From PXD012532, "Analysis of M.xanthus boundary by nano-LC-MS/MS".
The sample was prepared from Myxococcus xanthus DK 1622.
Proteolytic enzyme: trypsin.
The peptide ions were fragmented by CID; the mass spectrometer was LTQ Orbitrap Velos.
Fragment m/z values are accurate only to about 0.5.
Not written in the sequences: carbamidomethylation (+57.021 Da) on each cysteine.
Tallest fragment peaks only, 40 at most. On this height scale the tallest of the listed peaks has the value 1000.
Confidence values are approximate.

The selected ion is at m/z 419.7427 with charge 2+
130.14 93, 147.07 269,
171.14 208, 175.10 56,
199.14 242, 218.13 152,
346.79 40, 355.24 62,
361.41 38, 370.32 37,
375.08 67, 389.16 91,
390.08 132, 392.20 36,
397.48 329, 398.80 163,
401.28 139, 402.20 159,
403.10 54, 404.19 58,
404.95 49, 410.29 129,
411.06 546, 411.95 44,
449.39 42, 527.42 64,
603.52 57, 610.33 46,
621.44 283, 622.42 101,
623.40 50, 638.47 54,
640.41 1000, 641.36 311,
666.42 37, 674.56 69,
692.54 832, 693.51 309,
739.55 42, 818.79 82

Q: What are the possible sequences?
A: VVLHTAAQ 0.99

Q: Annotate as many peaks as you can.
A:
  147.07 y(1)
  218.13 y(2)
  390.08 y(4)
  527.42 y(5)
  640.41 y(6)
  739.55 y(7)
  370.32 y(7) 2+
  199.14 b(2)
  449.39 b(4)
  621.44 b(6)
  692.54 b(7)
  346.79 b(7) 2+
  130.14 y(1)-NH3
  603.52 b(6)-H2O
  674.56 b(7)-H2O
  171.14 a(2)
  411.06 parent-H2O 2+
  622.42 b(6) isotope
  641.36 y(6) isotope
  693.51 b(7) isotope